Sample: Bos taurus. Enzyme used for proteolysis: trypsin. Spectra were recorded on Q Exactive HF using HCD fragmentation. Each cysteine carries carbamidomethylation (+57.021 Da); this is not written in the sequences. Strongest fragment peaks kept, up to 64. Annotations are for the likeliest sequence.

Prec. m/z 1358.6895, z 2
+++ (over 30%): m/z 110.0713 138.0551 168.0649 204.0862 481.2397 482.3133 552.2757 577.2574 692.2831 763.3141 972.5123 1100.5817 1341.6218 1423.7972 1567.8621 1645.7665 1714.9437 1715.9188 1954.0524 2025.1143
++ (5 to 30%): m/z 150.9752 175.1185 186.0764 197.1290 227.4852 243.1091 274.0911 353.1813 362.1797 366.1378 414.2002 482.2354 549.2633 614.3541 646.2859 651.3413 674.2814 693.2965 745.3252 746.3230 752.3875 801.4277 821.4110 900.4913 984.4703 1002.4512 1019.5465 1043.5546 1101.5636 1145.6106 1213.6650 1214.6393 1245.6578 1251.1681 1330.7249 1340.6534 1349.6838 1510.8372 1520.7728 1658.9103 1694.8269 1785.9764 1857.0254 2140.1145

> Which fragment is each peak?
175.1185: y(1), 243.1091: GAGG internal, 414.2002: b(5), 482.3133: y(4), 549.2633: a(6), 577.2574: b(6), 674.2814: b(7)-H2O, 692.2831: b(7), 745.3252: b(8)-H2O, 763.3141: b(8), 972.5123: y(10), 1002.4512: b(11), 1043.5546: y(11), 1100.5817: y(12), 1213.6650: y(13), 1349.6838: prec-H2O 2+, 1423.7972: y(15), 1510.8372: y(16), 1567.8621: y(17), 1714.9437: y(18), 1785.9764: y(19), 1857.0254: y(20), 1954.0524: y(21), 2025.1143: y(22), 2140.1145: y(23)

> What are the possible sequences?
PGTSAYDAPAAFGSPLLGAGGSAFAPPLR (99%)

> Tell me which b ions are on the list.
b5, b6, b7, b8 and b11.

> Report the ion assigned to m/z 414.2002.
What appears at m/z 414.2002 is b(5), namely the first 5 residues (PGTSA), charge 1+.

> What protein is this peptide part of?
Protein phosphatase 1 regulatory subunit 13 like (PPP1R13L, F6RNH4), residues 294 to 322.

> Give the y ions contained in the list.
y1, y4, y10, y11, y12, y13, y15, y16, y17, y18, y19, y20, y21, y22 and y23.